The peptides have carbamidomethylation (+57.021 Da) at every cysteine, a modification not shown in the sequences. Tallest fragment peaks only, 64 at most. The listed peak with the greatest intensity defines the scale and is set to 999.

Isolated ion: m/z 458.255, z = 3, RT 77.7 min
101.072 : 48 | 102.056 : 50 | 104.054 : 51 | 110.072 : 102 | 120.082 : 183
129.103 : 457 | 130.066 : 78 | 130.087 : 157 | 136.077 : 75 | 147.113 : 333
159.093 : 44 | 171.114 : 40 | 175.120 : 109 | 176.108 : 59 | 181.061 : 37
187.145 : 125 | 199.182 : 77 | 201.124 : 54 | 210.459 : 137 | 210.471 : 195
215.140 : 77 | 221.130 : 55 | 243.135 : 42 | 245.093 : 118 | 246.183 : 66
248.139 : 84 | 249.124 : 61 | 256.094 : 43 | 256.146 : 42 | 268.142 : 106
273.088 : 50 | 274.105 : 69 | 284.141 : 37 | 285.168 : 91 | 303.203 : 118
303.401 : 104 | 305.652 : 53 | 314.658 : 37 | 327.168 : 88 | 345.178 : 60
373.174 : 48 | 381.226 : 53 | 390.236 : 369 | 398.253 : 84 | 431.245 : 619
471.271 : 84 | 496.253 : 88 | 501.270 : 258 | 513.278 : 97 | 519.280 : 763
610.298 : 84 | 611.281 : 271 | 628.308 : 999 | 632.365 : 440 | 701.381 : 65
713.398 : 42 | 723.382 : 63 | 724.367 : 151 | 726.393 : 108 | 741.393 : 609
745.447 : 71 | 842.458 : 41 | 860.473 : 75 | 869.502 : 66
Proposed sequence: QRIN[Deamidated]DLIESGVK
Certainty: 98%
Also possible: -
Modifications: deamidation on N4 | Cleavages seen: 10 of 11 | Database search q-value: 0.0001 | Observed mass: 1371.743 Da | Order not fixed by the main ion series: Q1-R2
Identified fragments: 101.072 (a1) | 102.056 (imm E) | 129.103 (y1-H2O) | 130.087 (y1-NH3) | 147.113 (y1) | 215.140 (internal IE-CO) | 243.135 (internal IE) | 246.183 (y2) | 248.139 (b4-H2O++) | 256.094 (internal ESG-H2O) | 268.142 (b2-NH3) | 274.105 (internal ESG) | 285.168 (b2) | 303.203 (y3) | 305.652 (b5-H2O++) | 314.658 (b5++) | 373.174 (internal ESGV) | 381.226 (b3-NH3) | 390.236 (y4) | 398.253 (b3) | 496.253 (b4-NH3) | 501.270 (y5-H2O) | 513.278 (b4) | 519.280 (y5) | 610.298 (b5-H2O) | 611.281 (b5-NH3) | 628.308 (b5) | 632.365 (y6) | 713.398 (a6) | 723.382 (b6-H2O) | 724.367 (b6-NH3) | 741.393 (b6) | 745.447 (y7) | 842.458 (y8-H2O) | 860.473 (y8)

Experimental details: Sample source (organism): Drosophila melanogaster. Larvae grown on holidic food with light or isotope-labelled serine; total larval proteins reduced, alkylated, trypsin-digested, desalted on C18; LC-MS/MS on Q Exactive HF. Proteolytic enzyme: trypsin. Precursor fragmentation: HCD.